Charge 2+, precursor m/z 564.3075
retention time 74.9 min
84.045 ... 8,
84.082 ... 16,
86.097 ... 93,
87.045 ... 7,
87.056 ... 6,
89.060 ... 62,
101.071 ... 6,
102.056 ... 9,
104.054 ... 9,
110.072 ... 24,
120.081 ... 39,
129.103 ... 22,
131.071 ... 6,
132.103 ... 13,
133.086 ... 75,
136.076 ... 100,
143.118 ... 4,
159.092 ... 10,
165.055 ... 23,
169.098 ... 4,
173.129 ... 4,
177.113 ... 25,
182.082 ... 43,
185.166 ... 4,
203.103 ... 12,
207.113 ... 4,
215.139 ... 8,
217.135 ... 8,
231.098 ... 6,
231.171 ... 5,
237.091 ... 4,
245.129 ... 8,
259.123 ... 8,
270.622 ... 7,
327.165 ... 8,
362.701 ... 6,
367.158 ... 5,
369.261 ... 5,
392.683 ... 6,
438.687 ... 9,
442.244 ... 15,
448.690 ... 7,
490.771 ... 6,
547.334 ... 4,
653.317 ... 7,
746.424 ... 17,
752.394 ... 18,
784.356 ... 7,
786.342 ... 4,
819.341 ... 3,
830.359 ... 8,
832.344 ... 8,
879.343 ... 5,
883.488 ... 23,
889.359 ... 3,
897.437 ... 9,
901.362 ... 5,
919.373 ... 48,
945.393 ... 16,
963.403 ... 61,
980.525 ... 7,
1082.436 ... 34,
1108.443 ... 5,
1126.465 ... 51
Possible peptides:
#1 FPHMRDIVI, confident
Mods: none | Error: +4.2 ppm | Cleavages seen: 6 of 8 | From protein: Reticulocalbin-3 (RCN3, Q96D15) | Protein positions: 197-205 | Species: Homo sapiens | Precursor neutral mass: 1126.600 Da | Residues whose order the peaks leave open: M4-D6
Peak assignments: {"imm(L/I)": 86.097, "imm(M)": 104.054, "imm(H)": 110.072, "imm(F)": 120.081, "y1": 132.103, "a2": 217.135, "y2": 231.171, "b2": 245.129, "b6++": 392.683, "y7++": 442.244, "y8++": 490.771, "y6": 746.424, "b6": 784.356, "y7": 883.488, "b7": 897.437, "y8": 980.525}

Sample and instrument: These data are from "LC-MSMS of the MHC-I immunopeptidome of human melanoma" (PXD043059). Source species: Homo sapiens. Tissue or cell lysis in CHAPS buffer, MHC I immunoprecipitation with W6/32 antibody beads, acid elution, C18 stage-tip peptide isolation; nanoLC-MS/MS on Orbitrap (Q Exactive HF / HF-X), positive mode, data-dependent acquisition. Conditions of this sample: extract: MHC class I immunoprecipitated peptides. No protease step here; the peptides were measured undigested.